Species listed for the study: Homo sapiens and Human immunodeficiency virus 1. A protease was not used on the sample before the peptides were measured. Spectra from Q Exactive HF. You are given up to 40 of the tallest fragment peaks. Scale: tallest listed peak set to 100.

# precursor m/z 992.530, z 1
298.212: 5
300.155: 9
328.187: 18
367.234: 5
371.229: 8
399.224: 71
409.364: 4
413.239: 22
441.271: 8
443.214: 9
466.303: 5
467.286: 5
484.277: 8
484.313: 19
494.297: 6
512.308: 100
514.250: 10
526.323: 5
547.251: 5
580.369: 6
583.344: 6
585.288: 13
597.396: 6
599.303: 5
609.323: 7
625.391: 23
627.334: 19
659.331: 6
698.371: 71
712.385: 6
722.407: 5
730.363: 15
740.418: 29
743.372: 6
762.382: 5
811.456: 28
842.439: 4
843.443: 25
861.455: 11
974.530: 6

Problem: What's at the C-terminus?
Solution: Y, tyrosine.

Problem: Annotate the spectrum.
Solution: 512.308 -> b5; 399.224 -> int(AIDV); 740.418 -> b7; 811.456 -> b8; 625.391 -> b6; 413.239 -> b4; 484.313 -> a5; 328.187 -> int(IDV); 300.155 -> int(AID); 443.214 -> int(DVID); 441.271 -> int(IDVI); 494.297 -> b5-H2O; 597.396 -> a6; 722.407 -> b7-H2O; 298.212 -> b3

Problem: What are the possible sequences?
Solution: IAIDVIDAY, confident

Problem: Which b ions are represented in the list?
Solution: b3, b4, b5, b6, b7 and b8.

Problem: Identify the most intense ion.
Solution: The peak at m/z 512.308 comes from b5, that is, the first 5 residues (IAIDV), charge 1+.

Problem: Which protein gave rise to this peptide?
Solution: Ataxin-10 (ATXN10, Q9UBB4, Homo sapiens), residues 199 to 207.

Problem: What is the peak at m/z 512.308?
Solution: For m/z 512.308, the assignment is b5: the first 5 residues (IAIDV), charge 1+.